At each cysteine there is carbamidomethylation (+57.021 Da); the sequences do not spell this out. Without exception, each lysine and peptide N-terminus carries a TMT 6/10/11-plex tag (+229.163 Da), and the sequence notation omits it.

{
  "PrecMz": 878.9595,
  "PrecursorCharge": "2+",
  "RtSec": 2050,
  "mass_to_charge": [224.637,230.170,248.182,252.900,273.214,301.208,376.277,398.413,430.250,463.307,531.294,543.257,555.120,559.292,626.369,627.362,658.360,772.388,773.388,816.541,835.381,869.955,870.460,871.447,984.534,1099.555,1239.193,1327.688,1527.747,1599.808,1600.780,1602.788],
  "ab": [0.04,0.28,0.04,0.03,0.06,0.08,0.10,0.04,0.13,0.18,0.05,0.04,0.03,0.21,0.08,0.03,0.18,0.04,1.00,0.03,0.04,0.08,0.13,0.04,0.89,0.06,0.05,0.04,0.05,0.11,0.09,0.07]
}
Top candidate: AEEVDPNFYSK
Assignment confidence: 0.99
Runners-up: none in contention
PTMs: only the fixed ones | Calculated mass: 1755.9085 Da | Share of listed intensity explained: 81% | Cleavages seen: 8 of 10 | Observed mass: 1755.904 Da | Order not shown by the fragments: P6-F8
Assignments:
  230.17 cleaved tag
  273.21 a1
  301.21 b1
  376.28 y1
  430.25 b2
  463.31 y2
  531.29 a3
  559.29 b3
  626.37 y3
  658.36 b4
  773.39 b5
  869.96 p-18^2
  870.46 p-18^2 13C
  984.53 y6
  1099.56 y7

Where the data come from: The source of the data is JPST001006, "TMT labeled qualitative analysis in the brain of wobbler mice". Sample source (organism): Mus musculus. Sample conditions: material: brain; tmt mix: wobbler and wild type; fraction: 5. The digesting enzyme was trypsin. Analysis was carried out on Q Exactive.